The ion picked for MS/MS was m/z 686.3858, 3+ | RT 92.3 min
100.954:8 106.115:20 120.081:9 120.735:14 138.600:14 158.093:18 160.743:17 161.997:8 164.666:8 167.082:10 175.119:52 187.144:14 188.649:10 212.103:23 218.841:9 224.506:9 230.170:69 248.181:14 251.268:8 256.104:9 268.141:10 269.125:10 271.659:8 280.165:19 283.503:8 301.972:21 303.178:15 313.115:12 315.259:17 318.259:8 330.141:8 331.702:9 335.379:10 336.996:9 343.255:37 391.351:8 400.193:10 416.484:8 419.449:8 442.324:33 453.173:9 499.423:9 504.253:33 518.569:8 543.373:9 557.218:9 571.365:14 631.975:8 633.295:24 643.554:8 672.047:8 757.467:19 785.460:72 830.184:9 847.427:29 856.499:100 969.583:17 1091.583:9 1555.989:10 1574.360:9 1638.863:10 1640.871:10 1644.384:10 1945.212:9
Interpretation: (+229.16)-LVEDVALLQTIESNQR
Confidence: high
PTMs: a TMT 6/10/11-plex tag on the N-terminus; Bond coverage: 11 of 15; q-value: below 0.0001; Organism: Drosophila melanogaster; Observed mass: 2056.136 Da
Ions assigned:
  158.093 y1-NH3
  175.119 y1
  230.170 cleaved tag
  303.178 y2
  315.259 a1
  330.141 internal-SNQ
  343.255 b1
  400.193 y3-NH3
  442.324 b2
  504.253 y4
  543.373 a3
  571.365 b3
  633.295 y5
  757.467 a5
  785.460 b5
  847.427 y7
  856.499 b6
  969.583 b7

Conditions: The sample derives from Drosophila melanogaster. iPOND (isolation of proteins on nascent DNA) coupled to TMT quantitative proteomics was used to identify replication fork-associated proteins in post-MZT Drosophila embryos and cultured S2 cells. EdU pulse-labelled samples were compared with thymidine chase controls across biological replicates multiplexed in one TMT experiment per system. Recorded for this sample: material: whole embryos; time: 3-5 h after egg laying (post-MZT); extract: iPOND streptavidin pull-down of EdU-labelled nascent chromatin; multiplexed conditions: EdU pulse and thymidine chase replicates. Digestion protease: trypsin. Ion dissociation was performed by HCD.